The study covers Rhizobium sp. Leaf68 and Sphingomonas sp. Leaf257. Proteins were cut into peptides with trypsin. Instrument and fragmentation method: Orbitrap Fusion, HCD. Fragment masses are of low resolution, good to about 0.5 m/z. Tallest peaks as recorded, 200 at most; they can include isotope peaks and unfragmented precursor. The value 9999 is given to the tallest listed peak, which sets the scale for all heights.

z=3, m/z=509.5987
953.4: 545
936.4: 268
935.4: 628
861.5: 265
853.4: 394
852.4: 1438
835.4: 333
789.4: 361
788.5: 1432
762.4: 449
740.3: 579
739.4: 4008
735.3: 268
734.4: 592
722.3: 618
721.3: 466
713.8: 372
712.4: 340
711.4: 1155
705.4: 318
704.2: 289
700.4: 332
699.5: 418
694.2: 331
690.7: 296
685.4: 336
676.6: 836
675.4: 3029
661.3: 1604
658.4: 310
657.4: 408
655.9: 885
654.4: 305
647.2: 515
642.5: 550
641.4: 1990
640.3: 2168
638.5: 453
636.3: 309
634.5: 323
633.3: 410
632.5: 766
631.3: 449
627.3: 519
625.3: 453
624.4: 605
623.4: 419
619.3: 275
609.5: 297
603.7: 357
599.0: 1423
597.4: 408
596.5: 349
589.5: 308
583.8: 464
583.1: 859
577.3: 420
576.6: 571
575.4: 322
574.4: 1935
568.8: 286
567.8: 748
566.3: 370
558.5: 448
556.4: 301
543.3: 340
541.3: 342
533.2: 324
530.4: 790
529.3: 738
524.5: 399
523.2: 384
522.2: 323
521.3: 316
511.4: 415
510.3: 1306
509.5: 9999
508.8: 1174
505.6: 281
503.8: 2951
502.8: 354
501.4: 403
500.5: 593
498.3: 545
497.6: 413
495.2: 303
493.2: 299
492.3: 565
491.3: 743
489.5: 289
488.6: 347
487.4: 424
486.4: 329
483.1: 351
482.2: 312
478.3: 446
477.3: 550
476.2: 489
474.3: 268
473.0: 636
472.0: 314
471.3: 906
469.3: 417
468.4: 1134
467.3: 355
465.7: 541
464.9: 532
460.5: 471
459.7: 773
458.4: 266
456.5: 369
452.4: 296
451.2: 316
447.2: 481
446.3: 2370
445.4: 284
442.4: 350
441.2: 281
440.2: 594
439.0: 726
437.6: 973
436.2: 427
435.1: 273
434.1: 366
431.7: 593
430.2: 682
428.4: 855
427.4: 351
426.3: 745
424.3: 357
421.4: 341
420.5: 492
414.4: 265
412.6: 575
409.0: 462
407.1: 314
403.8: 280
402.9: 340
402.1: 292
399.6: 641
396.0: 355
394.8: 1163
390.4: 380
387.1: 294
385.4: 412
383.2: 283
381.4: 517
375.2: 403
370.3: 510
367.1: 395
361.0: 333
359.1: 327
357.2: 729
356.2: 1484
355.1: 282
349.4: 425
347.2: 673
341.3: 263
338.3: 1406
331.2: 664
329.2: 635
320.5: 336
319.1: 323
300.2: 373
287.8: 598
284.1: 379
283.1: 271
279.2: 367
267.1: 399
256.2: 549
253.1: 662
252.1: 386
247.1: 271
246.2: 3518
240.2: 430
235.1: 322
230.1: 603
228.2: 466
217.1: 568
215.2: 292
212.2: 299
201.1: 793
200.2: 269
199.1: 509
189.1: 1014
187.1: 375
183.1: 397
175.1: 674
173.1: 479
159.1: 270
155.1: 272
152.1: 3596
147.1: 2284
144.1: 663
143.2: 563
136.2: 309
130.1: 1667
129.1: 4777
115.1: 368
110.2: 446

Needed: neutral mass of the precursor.
First m/z − 1.00728, then × 3: 1525.774 Da.

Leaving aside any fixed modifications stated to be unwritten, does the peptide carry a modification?
The answer is no.

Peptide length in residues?
It contains 14 residues.

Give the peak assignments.
y1 = 147.1; y2 = 246.2; y3 = 375.2; y4 = 446.3; y5 = 574.4; y6 = 675.4; y7 = 788.5; y7^2+ = 394.8; y9^2+ = 473.0; y10^2+ = 530.4; y11^2+ = 599.0; y12^2+ = 655.9; b2 = 217.1; b3 = 331.2; b6 = 640.3; b7 = 739.4; b7^2+ = 370.3; b8 = 852.4; b9 = 953.4; b9^2+ = 477.3; y1-H2O = 129.1; y2-H2O = 228.2; y5-H2O = 556.4; y6-H2O = 657.4; b2-H2O = 199.1; a2 = 189.1; b9-H2O^2+ or b4 = 468.4; precursor-H2O^3+ = 503.8; y4 iso1 = 447.2; y5 iso1 = 575.4; y6 iso1 = 676.6; b7 iso1 = 740.3; y7 iso1 = 789.4; b8 iso1 = 853.4

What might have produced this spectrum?
DTNHDGVLTKAEVK
Chance of being right: 99%

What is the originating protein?
EF-hand domain-containing protein (HKX05_11940, A0A7Y7URR4, Sphingomonas sanguinis), residues 40 to 53 (other genes whose proteins hold it: 1).